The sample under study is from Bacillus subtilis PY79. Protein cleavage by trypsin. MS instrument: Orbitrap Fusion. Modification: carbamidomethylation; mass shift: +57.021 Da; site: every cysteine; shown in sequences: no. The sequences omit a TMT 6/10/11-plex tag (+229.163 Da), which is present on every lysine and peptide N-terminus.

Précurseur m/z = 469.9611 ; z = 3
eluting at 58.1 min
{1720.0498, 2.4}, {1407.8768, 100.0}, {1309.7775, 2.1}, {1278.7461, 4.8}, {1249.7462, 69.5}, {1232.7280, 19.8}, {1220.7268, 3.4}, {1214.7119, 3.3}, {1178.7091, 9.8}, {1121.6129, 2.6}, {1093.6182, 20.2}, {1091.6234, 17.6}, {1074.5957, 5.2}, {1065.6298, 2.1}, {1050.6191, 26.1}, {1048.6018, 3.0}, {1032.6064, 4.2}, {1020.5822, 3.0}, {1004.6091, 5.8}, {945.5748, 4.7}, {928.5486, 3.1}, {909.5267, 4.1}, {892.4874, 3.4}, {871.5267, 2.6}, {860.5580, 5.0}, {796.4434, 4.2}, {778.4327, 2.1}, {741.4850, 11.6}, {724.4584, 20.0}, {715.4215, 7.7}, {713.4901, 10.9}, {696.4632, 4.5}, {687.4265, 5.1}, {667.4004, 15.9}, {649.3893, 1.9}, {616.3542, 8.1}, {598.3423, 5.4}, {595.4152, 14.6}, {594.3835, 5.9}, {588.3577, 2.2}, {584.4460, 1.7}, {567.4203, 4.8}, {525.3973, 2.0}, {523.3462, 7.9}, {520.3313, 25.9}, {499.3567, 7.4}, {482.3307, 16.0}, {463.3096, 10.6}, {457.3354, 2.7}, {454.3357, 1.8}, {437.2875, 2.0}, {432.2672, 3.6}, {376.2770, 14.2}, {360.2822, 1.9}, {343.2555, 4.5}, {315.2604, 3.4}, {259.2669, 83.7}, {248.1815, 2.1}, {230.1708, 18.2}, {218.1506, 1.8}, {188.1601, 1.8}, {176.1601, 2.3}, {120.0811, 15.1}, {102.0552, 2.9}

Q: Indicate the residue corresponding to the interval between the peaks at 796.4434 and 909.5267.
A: Gap 113.0833: leucine or isoleucine (L/I), residue mass 113.0841.

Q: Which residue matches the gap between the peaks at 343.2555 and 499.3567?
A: The gap amounts to 156.1012; the matching residue is arginine (R) at residue mass 156.1011.

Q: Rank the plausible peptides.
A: IRLEFGSK [0.99]

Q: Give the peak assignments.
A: 102.06 (imm. E), 120.08 (imm. F), 230.17 (whole tag), 315.26 (a1), 343.26 (b1), 376.28 (y1), 463.31 (y2), 482.33 (b2-NH3), 499.36 (b2), 520.33 (y3), 584.45 (a3), 595.42 (b3-NH3), 649.39 (y4-H2O), 667.40 (y4), 713.49 (a4), 724.46 (b4-NH3), 741.49 (b4), 778.43 (y5-H2O), 796.44 (y5), 871.53 (b5-NH3), 909.53 (y6), 928.55 (b6-NH3), 945.57 (b6), 1004.61 (a7), 1032.61 (b7), 1048.60 (y7-NH3), 1065.63 (y7), 1407.88 (p)